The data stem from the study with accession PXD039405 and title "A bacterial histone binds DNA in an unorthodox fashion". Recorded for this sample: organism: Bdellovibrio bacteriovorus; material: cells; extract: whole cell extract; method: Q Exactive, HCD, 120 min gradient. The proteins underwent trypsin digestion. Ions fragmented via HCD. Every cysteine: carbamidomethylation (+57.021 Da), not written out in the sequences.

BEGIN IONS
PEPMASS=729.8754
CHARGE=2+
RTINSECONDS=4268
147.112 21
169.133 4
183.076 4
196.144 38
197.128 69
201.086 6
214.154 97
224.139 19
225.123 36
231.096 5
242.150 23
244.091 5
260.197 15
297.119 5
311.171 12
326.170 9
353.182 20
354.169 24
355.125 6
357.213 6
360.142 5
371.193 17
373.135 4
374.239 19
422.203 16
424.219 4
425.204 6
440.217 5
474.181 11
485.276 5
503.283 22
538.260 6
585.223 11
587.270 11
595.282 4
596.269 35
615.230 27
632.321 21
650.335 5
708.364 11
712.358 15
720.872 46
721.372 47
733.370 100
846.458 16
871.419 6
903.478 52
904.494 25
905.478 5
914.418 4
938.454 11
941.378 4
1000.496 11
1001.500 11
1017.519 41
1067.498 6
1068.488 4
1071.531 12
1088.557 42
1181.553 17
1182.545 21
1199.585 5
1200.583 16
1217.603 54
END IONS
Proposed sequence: QIEANGITEENIK
Confidence in the match: 99%
Alternatives: none found
Modifications: none
Monoisotopic mass: 1457.7362 Da
Precursor mass error: +0.0 ppm
Bonds covered: 11 of 12
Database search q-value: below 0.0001
Source protein: Lon protease 2 (lon2, Q6MGP8)
Location: 516-528
Residues whose order the peaks leave open: Q1-I2
Annotation: 147.112 [y1+] | 260.197 [y2+] | 374.239 [y3+] | 503.283 [y4+] | 632.321 [y5+] | 733.370 [y6+] | 846.458 [y7+] | 903.478 [y8+] | 1017.519 [y9+] | 1088.557 [y10+] | 1217.603 [y11+] | 242.150 [b2+] | 371.193 [b3+] | 357.213 [y3-NH3+] | 485.276 [y4-H2O+] | 1000.496 [y9-NH3+] | 1071.531 [y10-NH3+] | 1199.585 [y11-H2O+] | 1200.583 [y11-NH3+] | 224.139 [b2-H2O+] | 225.123 [b2-NH3+] | 353.182 [b3-H2O+] | 354.169 [b3-NH3+] | 424.219 [b4-H2O+] | 425.204 [b4-NH3+] | 538.260 [b5-H2O+] | 595.282 [b6-H2O+] | 596.269 [b6-NH3+] | 708.364 [b7-H2O+] | 938.454 [b9-H2O+] | 1067.498 [b10-H2O+] | 1068.488 [b10-NH3+] | 1181.553 [b11-H2O+] | 214.154 [a2+] | 720.872 [precursor-H2O++] | 183.076 [int(EA-H2O)] | 201.086 [int(EA)] | 231.096 [int(TE)] | 244.091 [int(EN)] | 355.125 [int(EEN-H2O)] | 360.142 [int(TEE)] | 373.135 [int(EEN)] | 474.181 [int(TEEN)] | 721.372 [precursor-H2O++ M+1] | 1001.500 [y9-NH3+ M+1]